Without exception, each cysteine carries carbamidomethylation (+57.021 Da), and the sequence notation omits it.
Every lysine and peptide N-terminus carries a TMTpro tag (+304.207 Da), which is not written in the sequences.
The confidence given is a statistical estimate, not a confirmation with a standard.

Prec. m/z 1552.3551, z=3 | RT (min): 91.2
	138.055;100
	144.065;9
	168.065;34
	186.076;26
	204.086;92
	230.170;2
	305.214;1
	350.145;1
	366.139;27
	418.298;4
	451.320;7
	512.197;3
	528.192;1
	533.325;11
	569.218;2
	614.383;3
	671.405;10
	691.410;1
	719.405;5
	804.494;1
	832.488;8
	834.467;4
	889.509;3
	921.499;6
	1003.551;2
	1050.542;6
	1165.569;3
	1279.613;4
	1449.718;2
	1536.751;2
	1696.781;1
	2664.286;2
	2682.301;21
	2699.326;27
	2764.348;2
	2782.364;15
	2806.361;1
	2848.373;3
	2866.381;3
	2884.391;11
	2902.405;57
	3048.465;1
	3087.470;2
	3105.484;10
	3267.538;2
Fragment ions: y1 451.320 | y2 614.383 | y3 671.405 | y4 834.467 | y5 921.499 | y6 1050.542 | y7 1165.569 | y8 1279.613 | y10 1449.718 | y11 1536.751 | y12 1696.781 | b1 418.298 | b2 533.325 | b3 719.405 | b4 832.488 | b5 889.509 | b6 1003.551 | a3 691.410 | a4 804.494 | ox HexNAc fragment 138.055 | ox HexNAc fragment 144.065 | ox HexNAc-2H2O 168.065 | ox HexNAc-H2O 186.076 | ox HexNAc 204.086 | ox HexHexNAc 366.139 | ox HexHexNAcFuc 512.197 | ox Hex2HexNAc 528.192 | Y0 2699.326 | Y1 2902.405 | Y1+Fuc 3048.465 | Y2 3105.484 | Y3 3267.538 | cleaved tag 305.214
Peptide: LDWLGNCSGLNDESYGYK with an N-glycan of about 1956 Da, composition not settled
Confidence: 90%
Next best: nothing close
Neutral mass: 4654.043 Da

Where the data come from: This sample is of Rattus norvegicus origin. Experimental condition: material: hippocampus; time: young adult (8 weeks old at start); tmt mix: ethanol gavage and water gavage rats; fraction: 3. The protein sample was treated with trypsin for digestion. MS used: Q Exactive HF.